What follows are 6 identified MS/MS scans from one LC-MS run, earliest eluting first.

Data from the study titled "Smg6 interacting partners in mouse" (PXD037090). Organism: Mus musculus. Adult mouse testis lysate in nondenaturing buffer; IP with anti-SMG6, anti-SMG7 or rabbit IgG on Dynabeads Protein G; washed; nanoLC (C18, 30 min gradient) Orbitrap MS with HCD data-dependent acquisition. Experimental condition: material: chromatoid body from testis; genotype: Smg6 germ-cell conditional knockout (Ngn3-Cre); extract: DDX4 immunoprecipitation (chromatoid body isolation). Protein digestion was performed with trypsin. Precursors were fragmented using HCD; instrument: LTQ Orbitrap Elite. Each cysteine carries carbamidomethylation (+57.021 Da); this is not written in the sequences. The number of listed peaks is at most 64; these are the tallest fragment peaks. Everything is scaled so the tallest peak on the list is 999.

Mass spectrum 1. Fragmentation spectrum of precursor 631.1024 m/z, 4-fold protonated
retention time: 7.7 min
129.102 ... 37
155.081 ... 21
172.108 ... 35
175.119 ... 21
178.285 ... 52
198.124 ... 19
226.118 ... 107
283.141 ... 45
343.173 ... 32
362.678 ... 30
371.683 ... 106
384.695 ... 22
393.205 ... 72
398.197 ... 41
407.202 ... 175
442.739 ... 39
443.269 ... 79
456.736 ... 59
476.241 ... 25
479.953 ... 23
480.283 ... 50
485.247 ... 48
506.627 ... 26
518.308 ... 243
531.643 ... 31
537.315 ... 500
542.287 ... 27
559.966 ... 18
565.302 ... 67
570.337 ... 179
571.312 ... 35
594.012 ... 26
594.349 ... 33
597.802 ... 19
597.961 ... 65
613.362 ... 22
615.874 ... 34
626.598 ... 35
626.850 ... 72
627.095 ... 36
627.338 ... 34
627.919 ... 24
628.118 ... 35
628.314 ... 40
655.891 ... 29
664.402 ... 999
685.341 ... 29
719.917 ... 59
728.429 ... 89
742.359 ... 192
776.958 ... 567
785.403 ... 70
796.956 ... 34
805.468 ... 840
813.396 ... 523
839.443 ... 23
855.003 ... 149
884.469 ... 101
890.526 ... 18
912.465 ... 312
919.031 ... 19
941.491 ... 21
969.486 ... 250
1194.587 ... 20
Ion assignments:
175.119  y1
615.874  y11++
664.402  y12++
443.269  y12+++
728.429  y13++
776.958  y14++
518.308  y14+++
805.468  y15++
537.315  y15+++
855.003  y16++
570.337  y16+++
890.526  y17++
594.012  y17+++
919.031  y18++
628.314  b8
685.341  b9
343.173  b9++
742.359  b10
371.683  b10++
813.396  b11
407.202  b11++
912.465  b12
456.736  b12++
969.486  b13
485.247  b13++
1194.587  b15
597.802  b15++
655.891  y12-NH3++
719.917  y13-NH3++
796.956  y15-NH3++
362.678  b10-H2O++
398.197  b11-H2O++
476.241  b13-H2O++
785.403  a11
884.469  a12
941.491  a13
626.598  precursor-H2O++++
626.850  precursor-NH3++++
155.081  internal GP
198.124  internal PQ-CO
226.118  internal PQ
283.141  internal GPQ
594.349  y17+++ iso1
627.095  precursor-NH3++++ iso1
Proposed sequence: TRAGAGGGGGAVGPQPSAKPRPKPPPR
Conf.: probable

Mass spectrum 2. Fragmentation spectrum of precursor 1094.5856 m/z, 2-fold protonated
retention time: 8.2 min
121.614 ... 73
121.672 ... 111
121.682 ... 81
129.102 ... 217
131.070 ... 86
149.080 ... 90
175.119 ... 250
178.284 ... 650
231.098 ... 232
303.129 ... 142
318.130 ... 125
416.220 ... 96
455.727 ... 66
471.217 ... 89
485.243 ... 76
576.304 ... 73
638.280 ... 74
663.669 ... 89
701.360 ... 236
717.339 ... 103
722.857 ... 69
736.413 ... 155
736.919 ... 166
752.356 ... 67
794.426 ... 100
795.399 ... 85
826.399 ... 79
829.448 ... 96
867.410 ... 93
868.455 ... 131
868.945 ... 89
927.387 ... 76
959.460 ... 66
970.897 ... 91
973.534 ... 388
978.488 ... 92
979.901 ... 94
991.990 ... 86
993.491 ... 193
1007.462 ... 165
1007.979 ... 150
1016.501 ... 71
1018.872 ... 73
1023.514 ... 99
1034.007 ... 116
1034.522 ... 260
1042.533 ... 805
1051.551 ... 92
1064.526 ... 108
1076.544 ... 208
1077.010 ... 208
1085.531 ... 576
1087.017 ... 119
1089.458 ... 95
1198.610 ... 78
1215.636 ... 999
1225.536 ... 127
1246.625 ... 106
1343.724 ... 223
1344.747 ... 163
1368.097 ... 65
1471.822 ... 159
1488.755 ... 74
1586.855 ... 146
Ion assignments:
175.119  y1
701.360  y7
829.448  y8
1215.636  y12
1343.724  y13
1471.822  y14
736.413  y14++
1586.855  y15
303.129  b4
416.220  b5
717.339  b8
973.534  b10
1198.610  y12-NH3
485.243  b6-H2O
736.919  y14++ iso1
Proposed sequence: SSGALSVDKKPTSTKPSSSAPR
Conf.: probable

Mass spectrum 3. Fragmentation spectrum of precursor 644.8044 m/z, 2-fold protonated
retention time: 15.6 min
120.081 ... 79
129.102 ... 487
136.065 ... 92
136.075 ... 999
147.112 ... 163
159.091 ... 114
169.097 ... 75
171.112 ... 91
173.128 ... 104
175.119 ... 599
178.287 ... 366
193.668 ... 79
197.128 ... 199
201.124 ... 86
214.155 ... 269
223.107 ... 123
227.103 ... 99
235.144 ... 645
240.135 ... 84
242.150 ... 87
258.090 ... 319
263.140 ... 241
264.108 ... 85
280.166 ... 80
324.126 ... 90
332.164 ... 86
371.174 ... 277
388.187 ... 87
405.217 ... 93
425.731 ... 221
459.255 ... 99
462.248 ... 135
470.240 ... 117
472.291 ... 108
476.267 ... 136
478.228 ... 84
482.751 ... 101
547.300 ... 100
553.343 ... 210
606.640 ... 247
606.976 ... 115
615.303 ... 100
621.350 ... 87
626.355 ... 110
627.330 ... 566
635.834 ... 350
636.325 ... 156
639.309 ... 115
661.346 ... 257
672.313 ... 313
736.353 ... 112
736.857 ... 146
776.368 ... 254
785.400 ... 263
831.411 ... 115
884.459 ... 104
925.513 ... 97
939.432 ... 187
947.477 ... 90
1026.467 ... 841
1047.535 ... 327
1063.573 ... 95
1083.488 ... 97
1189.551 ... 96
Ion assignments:
175.119  y1
476.267  y4
547.300  y5
661.346  y6
776.368  y7
939.432  y8
1026.467  y9
1189.551  y10
263.140  b2
332.164  b3-H2O
235.144  a2
242.150  internal AGI
136.075  imm. Y
Proposed sequence: VYSYDNAGIMR
Conf.: confident

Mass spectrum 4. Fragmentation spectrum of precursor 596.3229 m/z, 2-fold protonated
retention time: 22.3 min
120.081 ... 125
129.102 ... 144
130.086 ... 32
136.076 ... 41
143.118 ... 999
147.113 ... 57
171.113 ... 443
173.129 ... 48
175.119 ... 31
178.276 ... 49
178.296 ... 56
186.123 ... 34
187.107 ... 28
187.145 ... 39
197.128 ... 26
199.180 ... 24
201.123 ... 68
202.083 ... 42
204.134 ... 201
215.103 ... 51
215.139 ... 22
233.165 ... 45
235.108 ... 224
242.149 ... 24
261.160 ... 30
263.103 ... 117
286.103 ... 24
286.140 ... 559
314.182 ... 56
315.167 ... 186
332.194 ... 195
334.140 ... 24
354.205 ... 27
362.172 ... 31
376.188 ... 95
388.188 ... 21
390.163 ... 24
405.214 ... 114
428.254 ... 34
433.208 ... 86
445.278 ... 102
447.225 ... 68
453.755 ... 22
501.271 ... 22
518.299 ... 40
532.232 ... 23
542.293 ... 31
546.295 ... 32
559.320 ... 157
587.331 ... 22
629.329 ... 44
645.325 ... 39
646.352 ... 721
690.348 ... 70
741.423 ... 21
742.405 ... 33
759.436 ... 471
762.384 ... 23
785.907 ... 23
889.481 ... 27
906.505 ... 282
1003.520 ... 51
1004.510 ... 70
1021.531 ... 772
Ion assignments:
147.113  y1
204.134  y2
332.194  y3
445.278  y4
559.320  y5
646.352  y6
759.436  y7
906.505  y8
453.755  y8++
1021.531  y9
171.113  b2
286.140  b3
433.208  b4
546.295  b5
129.102  y1-H2O
130.086  y1-NH3
186.123  y2-H2O
187.107  y2-NH3
314.182  y3-H2O
315.167  y3-NH3
428.254  y4-NH3
542.293  y5-NH3
629.329  y6-NH3
741.423  y7-H2O
742.405  y7-NH3
889.481  y8-NH3
1003.520  y9-H2O
1004.510  y9-NH3
143.118  a2
405.214  a4
518.299  a5
173.129  internal LS-CO
201.123  internal LS
202.083  internal SN
215.103  internal VD
233.165  internal FL-CO
235.108  internal DF-CO
242.149  internal LQ
261.160  internal FL
263.103  internal DF
362.172  internal VDF
376.188  internal DFL
120.081  imm. F
Proposed sequence: AVDFLSNLQGK
Conf.: confident

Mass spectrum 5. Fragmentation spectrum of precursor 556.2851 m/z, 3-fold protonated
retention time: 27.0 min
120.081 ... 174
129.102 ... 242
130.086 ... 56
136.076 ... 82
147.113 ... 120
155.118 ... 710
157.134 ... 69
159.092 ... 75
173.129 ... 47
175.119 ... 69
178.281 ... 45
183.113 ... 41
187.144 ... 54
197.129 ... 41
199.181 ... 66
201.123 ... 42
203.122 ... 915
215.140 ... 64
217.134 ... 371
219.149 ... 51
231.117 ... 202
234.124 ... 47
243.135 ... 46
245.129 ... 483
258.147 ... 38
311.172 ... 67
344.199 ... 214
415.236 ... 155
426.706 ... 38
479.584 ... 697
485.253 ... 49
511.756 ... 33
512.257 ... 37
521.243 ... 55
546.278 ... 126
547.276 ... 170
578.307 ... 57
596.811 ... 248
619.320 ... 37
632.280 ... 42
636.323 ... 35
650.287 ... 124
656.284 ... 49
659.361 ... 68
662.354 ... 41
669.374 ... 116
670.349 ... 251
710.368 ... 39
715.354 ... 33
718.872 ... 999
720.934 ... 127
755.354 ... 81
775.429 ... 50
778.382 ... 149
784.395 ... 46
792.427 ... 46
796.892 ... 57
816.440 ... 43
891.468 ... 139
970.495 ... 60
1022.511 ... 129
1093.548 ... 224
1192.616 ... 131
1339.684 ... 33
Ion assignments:
147.113  y1
521.243  y4
650.287  y5
778.382  y6
891.468  y7
1022.511  y8
511.756  y8++
1093.548  y9
547.276  y9++
1192.616  y10
596.811  y10++
1339.684  y11
670.349  y11++
718.872  y12++
479.584  y12+++
784.395  y13++
231.117  b2
129.102  y1-H2O
130.086  y1-NH3
258.147  y2-H2O
632.280  y5-H2O
203.122  a2
217.134  internal PF-CO
245.129  internal PF
344.199  internal PFV
415.236  internal PFVA
546.278  internal PFVAM
659.361  internal PFVAMI
120.081  imm. F
512.257  y8++ iso1
Proposed sequence: VMPFVAMIKENMEK
Conf.: confident

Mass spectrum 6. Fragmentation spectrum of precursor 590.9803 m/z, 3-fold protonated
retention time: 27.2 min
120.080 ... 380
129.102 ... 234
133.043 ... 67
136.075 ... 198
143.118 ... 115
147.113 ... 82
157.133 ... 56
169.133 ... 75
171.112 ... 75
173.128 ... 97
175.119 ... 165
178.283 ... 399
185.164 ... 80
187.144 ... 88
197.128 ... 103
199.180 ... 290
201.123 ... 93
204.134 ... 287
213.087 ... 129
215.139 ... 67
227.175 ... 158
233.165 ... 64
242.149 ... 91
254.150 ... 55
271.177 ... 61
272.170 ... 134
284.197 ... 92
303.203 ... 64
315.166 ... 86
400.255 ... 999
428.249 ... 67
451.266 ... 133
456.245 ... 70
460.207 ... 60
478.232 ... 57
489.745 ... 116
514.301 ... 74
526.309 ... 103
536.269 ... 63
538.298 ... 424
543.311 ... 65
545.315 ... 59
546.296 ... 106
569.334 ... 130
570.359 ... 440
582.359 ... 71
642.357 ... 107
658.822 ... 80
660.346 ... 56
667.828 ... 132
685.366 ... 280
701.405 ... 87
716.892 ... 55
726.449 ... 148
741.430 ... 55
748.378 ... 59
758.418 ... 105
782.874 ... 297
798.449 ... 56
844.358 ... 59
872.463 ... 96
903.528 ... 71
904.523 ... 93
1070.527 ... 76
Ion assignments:
147.113  y1
204.134  y2
303.203  y3
400.255  y4
570.359  y6
701.405  y7
758.418  y8
872.463  y9
227.175  b2
284.197  b3
569.334  b6
1070.527  b11
129.102  y1-H2O
199.180  a2
254.150  internal PVG
133.043  imm. C(cam)
Proposed sequence: ILGLGDLGCNGMGIPVGK
Conf.: confident